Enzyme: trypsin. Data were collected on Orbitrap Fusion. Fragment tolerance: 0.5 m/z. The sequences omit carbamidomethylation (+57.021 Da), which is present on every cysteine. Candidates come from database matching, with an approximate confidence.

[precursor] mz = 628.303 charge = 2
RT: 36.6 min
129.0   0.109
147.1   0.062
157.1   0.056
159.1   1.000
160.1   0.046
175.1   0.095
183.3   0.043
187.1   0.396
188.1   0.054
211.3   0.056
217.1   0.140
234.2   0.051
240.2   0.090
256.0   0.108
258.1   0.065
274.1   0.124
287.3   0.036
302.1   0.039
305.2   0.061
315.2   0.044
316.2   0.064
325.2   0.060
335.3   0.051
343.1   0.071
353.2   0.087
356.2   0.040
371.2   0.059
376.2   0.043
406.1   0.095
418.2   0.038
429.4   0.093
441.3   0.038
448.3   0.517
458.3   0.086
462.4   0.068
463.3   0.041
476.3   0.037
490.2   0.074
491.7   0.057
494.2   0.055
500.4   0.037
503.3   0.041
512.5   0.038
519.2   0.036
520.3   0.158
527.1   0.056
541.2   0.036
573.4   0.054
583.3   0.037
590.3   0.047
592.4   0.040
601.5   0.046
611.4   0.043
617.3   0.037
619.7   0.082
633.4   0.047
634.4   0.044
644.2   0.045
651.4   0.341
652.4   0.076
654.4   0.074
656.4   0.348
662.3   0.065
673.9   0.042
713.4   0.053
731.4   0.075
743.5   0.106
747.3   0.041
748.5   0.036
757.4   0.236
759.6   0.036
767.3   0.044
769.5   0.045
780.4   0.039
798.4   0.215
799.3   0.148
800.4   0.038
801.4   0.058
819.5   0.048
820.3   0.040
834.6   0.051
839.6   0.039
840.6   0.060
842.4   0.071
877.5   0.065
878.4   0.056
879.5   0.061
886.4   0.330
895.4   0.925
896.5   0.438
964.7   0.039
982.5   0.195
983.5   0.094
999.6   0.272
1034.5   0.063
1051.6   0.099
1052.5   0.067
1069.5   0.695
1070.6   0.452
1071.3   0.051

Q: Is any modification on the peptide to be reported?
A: None.

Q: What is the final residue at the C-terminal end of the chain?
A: Lysine, K.

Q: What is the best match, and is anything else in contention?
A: SVSSPFMNTASK - 99%

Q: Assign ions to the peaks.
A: y1+ (147.1); a2+ (159.1); b2+ (187.1); y2-NH3+ (217.1); y2+ (234.2); b3-H2O+ (256.0); b3+ (274.1); y3+ (305.2); y4+ (406.1); y8++ (448.3); b5+ (458.3); y5+ (520.3); y6-H2O+ (633.4); y6+ (651.4); y6+ isotope (652.4); y7-H2O+ (780.4); y7+ (798.4); y8-H2O+ (877.5); y8+ (895.4); y8+ isotope (896.5); y9+ (982.5); y9+ isotope (983.5); y10-H2O+ (1051.6); y10+ (1069.5); y10+ isotope (1070.6)

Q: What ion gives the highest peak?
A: Assignment for m/z 159.1: a2+, i.e. the first 2 residues (SV), charge 1+, minus CO.

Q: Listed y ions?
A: y1, y2, y3, y4, y5, y6, y7, y8, y9 and y10.

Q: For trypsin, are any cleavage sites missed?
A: No site was missed.

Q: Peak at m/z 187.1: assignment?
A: That peak, m/z 187.1, is b2+: the first 2 residues (SV), charge 1+.